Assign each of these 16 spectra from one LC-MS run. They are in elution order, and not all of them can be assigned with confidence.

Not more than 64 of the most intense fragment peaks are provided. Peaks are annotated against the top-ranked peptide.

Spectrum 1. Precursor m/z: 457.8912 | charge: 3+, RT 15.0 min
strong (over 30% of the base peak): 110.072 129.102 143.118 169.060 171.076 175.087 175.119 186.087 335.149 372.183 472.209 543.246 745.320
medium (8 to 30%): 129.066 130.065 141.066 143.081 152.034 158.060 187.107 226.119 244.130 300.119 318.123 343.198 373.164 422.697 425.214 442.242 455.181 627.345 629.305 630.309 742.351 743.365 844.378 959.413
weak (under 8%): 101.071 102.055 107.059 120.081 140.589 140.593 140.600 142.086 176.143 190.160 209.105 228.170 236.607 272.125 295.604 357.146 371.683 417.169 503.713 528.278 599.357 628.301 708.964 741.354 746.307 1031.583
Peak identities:
175.119,y1 +R
335.149,y2 +C[+57.0215]
472.209,y3 +H
236.607,y3 2+
543.246,y4 +A
272.125,y4 2+
745.320,y5 +W[+15.9949]
373.164,y5 2+
844.378,y6 +V
422.697,y6 2+
959.413,y7 +D
186.087,b2 +GQ
528.278,b5 +VKD
627.345,b6 +V
318.123,y2-NH3
455.181,y3-NH3
169.060,b2-NH3
209.105,internal AH
228.170,internal VK
244.130,internal KD
343.198,internal VKD
101.071,Imm-Q
110.072,Imm-H
Top candidate: GQVKDVW[+15.9949]AHC[+57.0215]R
Confidence: good
Alternatives: none
Formula: C58H90N20O17S

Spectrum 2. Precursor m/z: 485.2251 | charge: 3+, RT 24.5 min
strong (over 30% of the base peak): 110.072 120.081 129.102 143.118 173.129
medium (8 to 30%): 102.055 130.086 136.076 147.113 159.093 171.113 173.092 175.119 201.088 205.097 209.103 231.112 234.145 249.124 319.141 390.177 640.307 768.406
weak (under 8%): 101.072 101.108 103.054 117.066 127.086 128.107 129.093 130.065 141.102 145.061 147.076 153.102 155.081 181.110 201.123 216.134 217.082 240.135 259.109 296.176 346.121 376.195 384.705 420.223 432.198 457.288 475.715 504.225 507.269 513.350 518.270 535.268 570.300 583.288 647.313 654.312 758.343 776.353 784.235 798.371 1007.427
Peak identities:
319.141,y2 +HY
390.177,y3 +A
518.270,y4 +K
647.313,y5 +E
776.353,y6 +E
432.198,y7 2+ +S
475.715,y8 2+ +S
504.225,y9 2+ +G
171.113,b2 +VA
758.343,y6-H2O
153.102,b2-H2O
143.118,a2
101.108,Imm-K
102.055,Imm-E
110.072,Imm-H
120.081,Imm-F
136.076,Imm-Y
Top candidate: VAEFGSSEEKAHY
Confidence: firm
Alternatives: none
Formula: C64H92N16O23

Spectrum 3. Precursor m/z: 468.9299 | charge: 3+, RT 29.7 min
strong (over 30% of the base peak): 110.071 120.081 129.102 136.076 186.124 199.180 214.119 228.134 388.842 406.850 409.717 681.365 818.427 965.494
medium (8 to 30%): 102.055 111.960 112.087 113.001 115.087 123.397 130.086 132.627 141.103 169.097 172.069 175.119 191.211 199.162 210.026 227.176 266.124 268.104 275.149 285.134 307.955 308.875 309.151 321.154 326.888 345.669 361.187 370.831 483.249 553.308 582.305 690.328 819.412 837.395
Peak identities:
553.308,y4
681.365,y5 +Q
818.427,y6 +H
409.717,y6 2+
965.494,y7 +F
483.249,y7 2+
227.176,b2 +II
129.102,y1-H2O
130.086,y1-NH3
199.180,a2
186.124,internal NV-CO
214.119,internal NV
228.134,internal IN
266.124,internal HQ
285.134,internal FH
361.187,internal NVF
110.071,Imm-H
112.087,Imm-R-NH3
120.081,Imm-F
136.076,Imm-Y
Top candidate: IINVFHQYSRK
Confidence: firm
Alternatives: none
Formula: C65H101N19O16

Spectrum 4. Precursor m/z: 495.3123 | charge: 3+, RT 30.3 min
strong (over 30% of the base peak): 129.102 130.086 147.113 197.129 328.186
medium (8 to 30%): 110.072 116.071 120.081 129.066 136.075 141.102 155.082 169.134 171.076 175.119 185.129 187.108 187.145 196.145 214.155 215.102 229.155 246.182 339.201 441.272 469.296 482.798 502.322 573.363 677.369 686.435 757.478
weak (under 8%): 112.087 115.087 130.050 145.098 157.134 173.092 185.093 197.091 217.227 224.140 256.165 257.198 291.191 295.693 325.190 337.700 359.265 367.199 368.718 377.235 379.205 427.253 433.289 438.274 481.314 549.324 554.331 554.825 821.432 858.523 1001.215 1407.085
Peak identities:
147.113,y1 +K
246.182,y2 +V
359.265,y3 +L
502.322,y4 +E[+14.0157]
573.363,y5 +A
686.435,y6 +L
757.478,y7 +A
858.523,y8 +T
129.102,y1-H2O
130.086,y1-NH3
229.155,y2-NH3
549.324,y10-NH3 2+
224.140,b2-H2O
481.314,b4-NH3
482.798,b9-H2O 2+
554.331,b10-H2O 2+
554.825,b10-NH3 2+
214.155,a2
256.165,internal ALA
328.186,internal LAE[+14.0157]
427.253,internal AE[+14.0157]LV
441.272,internal LAE[+14.0157]L
Top candidate: QIKKQTALAE[+14.0157]LVK
Confidence: good
Alternatives: none
Formula: C67H122N18O19

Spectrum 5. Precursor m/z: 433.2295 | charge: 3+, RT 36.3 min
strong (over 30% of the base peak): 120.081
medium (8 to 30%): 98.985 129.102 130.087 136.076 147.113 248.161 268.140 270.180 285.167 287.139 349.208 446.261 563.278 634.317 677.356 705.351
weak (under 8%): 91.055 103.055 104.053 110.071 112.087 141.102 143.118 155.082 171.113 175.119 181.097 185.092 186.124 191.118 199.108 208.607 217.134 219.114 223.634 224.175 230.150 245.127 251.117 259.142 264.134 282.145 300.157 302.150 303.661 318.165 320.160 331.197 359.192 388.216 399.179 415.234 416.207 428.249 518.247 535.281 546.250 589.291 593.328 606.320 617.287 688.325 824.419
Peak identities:
147.113,y1 +K
248.161,y2 +T
349.208,y3 +T
446.261,y4 +P
223.634,y4 2+
593.328,y5 +F
285.167,b2 +QR
416.207,b3 +M
208.607,b3 2+
563.278,b4 +F
282.145,b4 2+
634.317,b5 +A
705.351,b6 +A
129.102,y1-H2O
130.087,y1-NH3
230.150,y2-H2O
331.197,y3-H2O
428.249,y4-H2O
268.140,b2-NH3
399.179,b3-NH3
546.250,b4-NH3
617.287,b5-NH3
688.325,b6-NH3
388.216,a3
535.281,a4
606.320,a5
677.356,a6
171.113,internal PT-CO
181.097,internal PT-H2O
191.118,internal FA-CO
199.108,internal PT
217.134,internal FP-CO
219.114,internal FA
245.127,internal FP
300.157,internal PTT
104.053,Imm-M
112.087,Imm-R-NH3
120.081,Imm-F
Top candidate: QRMFAAFPTTK
Confidence: firm
Alternatives: none
Formula: C59H92N16O15S

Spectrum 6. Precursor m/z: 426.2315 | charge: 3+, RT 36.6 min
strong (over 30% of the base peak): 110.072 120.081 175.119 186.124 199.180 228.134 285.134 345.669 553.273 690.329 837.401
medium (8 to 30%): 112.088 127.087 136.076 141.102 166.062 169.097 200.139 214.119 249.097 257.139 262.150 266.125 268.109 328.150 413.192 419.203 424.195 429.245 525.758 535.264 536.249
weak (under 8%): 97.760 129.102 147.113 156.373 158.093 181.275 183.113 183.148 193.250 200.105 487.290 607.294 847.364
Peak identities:
175.119,y1 +R
262.150,y2 +S
553.273,y4 +QY
690.329,y5 +H
345.669,y5 2+
837.401,y6 +F
419.203,y6 2+
525.758,y8 2+ +NV
158.093,y1-NH3
535.264,y4-H2O
536.249,y4-NH3
199.180,a2
186.124,internal NV-CO
200.139,internal IN-CO
214.119,internal NV
228.134,internal IN
257.139,internal FH-CO
266.125,internal HQ
285.134,internal FH
413.192,internal FHQ
110.072,Imm-H
112.088,Imm-R-NH3
120.081,Imm-F
136.076,Imm-Y
Top candidate: IINVFHQYSR
Confidence: firm
Alternatives: none
Formula: C59H89N17O15

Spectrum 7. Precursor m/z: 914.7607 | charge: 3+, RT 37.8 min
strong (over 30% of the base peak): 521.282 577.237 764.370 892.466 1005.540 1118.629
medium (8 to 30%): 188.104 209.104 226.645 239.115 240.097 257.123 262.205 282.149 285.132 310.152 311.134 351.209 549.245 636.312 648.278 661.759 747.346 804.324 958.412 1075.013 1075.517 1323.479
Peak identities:
521.282,y4
636.312,y5 +D
892.466,y7 +KQ
1005.540,y8 +L
1118.629,y9 +I
1075.013,y18 2+
257.123,b2 +QQ
764.370,b7
239.115,b2-H2O
240.097,b2-NH3
310.152,b3-H2O
311.134,b3-NH3
577.237,b5-NH3
648.278,b6-NH3
747.346,b7-NH3
1323.479,b12-NH3
661.759,b12-H2O 2+
804.324,b14-NH3 2+
209.104,internal HA
285.132,internal FH
1075.517,y18 2+ iso1
Top candidate: QQAEHAVEGDC[+57.0215]DFHILKQDGQFR[+14.0157]
Confidence: speculative
Alternatives: none

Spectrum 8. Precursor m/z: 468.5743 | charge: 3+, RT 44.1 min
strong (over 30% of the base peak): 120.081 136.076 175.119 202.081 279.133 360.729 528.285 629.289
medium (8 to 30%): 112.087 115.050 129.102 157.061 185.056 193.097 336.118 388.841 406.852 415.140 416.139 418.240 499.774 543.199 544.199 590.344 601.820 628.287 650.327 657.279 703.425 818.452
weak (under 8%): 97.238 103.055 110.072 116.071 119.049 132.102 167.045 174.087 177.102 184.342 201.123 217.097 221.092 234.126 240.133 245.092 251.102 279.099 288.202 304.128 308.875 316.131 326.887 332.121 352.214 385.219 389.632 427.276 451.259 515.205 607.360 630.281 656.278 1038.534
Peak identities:
175.119,y1 +R
288.202,y2 +L
607.360,y4 +YR
360.729,y5 2+ +L
418.240,y6 2+ +D
499.774,y7 2+ +Y
528.285,y8 2+ +G
601.820,y9 2+ +F
202.081,b2 +SN
427.276,y3-NH3
590.344,y4-NH3
703.425,y5-NH3
352.214,y5-NH3 2+
818.452,y6-NH3
1038.534,y8-NH3
650.327,y10-NH3 2+
185.056,b2-NH3
332.121,b3-NH3
174.087,a2
193.097,internal GY-CO
221.092,internal GY
251.102,internal YD-CO
279.099,internal YD
336.118,internal GYD
112.087,Imm-R-NH3
120.081,Imm-F
136.076,Imm-Y
Top candidate: SNFGYDLYRLR
Confidence: firm
Alternatives: none
Formula: C64H94N18O18

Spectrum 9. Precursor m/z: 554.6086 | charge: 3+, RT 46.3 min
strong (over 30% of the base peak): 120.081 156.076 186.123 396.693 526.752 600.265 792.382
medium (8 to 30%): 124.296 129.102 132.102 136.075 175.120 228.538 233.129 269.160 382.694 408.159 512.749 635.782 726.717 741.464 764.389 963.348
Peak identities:
132.102,y1 +L
792.382,b7
396.693,b7 2+
526.752,b9 2+ +PY
600.265,b10 2+ +M[+15.9949]
635.782,b11 2+ +A
408.159,internal PYM[+15.9949]
120.081,Imm-F
136.075,Imm-Y
Top candidate: EARPNSHPYM[+15.9949]AFLL
Confidence: fair
Alternatives: none

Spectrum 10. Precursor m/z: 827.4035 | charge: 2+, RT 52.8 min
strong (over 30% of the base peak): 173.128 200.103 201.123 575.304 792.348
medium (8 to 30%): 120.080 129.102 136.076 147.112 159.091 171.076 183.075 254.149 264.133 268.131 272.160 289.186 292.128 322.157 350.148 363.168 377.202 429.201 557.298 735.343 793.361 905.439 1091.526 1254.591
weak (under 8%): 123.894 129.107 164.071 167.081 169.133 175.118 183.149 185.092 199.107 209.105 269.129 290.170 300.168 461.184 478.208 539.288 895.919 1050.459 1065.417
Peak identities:
147.112,y1 +K
290.170,y2 +E[+14.0157]
377.202,y3 +S
575.304,y5 +PT
735.343,y6 +C[+57.0215]
792.348,y7 +G
905.439,y8 +L
1091.526,y9 +W
1254.591,y10 +Y
201.123,b2 +SI
272.160,b3 +A
129.102,y1-H2O
557.298,y5-H2O
254.149,b3-H2O
173.128,a2
199.107,internal PT
200.103,internal AQ
264.133,internal QY-CO
292.128,internal QY
300.168,internal WL
322.157,internal YW-CO
350.148,internal YW
363.168,internal AQY
429.201,internal PTSE[+14.0157]
478.208,internal QYW
136.076,Imm-Y
159.091,Imm-W
Top candidate: SIAQYWLGC[+57.0215]PTSE[+14.0157]K
Confidence: good
Alternatives: none
Formula: C74H112N18O23S

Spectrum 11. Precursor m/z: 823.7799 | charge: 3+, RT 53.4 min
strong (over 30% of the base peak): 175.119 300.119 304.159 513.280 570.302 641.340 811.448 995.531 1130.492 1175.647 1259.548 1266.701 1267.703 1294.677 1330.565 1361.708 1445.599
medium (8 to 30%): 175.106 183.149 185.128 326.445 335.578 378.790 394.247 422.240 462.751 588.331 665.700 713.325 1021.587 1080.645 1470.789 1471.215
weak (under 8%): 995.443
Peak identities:
175.119,y1 +R
570.302,y6
641.340,y7 +A
811.448,y9 +GI
1021.587,y11 +PL
1175.647,y13 +PG
588.331,y13 2+
1361.708,y15 +GE
513.280,b5
462.751,b10 2+
995.531,b11 +A
1294.677,b14 +LGE
185.128,internal IA
422.240,internal PGPLG
Top candidate: GERGLP[+15.9949]GIAGALGEPGPLGIAGPP[+15.9949]GAR
Confidence: speculative
Alternatives: none

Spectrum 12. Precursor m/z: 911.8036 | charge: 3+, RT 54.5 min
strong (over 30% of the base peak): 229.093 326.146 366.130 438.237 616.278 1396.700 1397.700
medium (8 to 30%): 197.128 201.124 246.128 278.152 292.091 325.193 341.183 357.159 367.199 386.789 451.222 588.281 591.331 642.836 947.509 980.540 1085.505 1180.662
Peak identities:
367.199,y3 +GYK
438.237,y4 +A
980.540,y9
1180.662,y11 +TV
366.130,b3 +SDY
616.278,b5 +IH
357.159,b6 2+ +P
1085.505,b9 +VC[+57.0215]L
588.281,a5
341.183,internal PDK
Top candidate: SDYIHPVC[+57.0215]LPDKQTVTSLLQAGYK
Confidence: good
Alternatives: none
Formula: C122H193N31O38S

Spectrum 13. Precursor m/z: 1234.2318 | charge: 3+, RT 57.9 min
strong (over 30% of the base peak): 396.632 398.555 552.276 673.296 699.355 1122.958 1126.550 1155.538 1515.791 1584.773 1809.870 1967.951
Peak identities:
552.276,y4
699.355,y5 +F
1126.550,y9
1584.773,y13
1809.870,y15 +PQ
1967.951,y17 +GT
673.296,b6
Top candidate: TFHEASEDC[+57.0215]ISQGGTLGTPQSELENEALFE[+14.0157]YAR
Confidence: speculative
Alternatives: none

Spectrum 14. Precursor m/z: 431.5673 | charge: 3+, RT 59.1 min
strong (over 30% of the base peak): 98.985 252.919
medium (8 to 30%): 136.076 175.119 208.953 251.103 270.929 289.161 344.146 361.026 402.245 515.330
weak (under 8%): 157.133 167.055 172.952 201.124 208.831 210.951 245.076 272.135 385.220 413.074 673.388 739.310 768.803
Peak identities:
175.119,y1 +R
289.161,y2 +N
402.245,y3 +L
515.330,y4 +I
344.146,b3 +VED
272.135,y2-NH3
385.220,y3-NH3
201.124,a2
136.076,Imm-Y
Top candidate: VEDYLSAILNR
Confidence: firm
Alternatives: none
Formula: C57H93N15O19

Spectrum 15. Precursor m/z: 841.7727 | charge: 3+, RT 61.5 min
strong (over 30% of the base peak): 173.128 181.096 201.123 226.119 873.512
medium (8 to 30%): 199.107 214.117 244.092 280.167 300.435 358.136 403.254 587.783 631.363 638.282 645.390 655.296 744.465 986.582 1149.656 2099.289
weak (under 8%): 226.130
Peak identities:
403.254,y3 +LE[+14.0157]K
645.390,y5 +NK
744.465,y6 +V
873.512,y7 +E
986.582,y8 +L
1149.656,y9 +Y
201.123,b2 +SI
280.167,b3-H2O
173.128,a2
181.096,internal PT-H2O
199.107,internal PT
214.117,internal VN
244.092,internal NE
358.136,internal NEN
Top candidate: SIPTVNENLENYYLEVNKLE[+14.0157]K
Confidence: speculative
Alternatives: none

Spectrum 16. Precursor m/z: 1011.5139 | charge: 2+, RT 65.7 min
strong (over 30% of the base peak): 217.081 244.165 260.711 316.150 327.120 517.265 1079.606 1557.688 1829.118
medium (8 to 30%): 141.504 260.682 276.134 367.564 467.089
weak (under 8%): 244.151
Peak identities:
244.165,y2 +PK
517.265,y5 +TGD
217.081,b2 +TD
316.150,b3 +V
276.134,internal FQ
Top candidate: TDVFQGDIQQFLITGDPK
Confidence: tentative
Alternatives: none

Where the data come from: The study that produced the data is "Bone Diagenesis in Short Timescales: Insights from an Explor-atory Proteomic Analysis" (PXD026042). The sample was obtained from Rattus rattus. Sample conditions: material: limb bone; extract: acid-insoluble guanidine hydrochloride extract. Proteins were digested with trypsin. The data come from Q Exactive HF.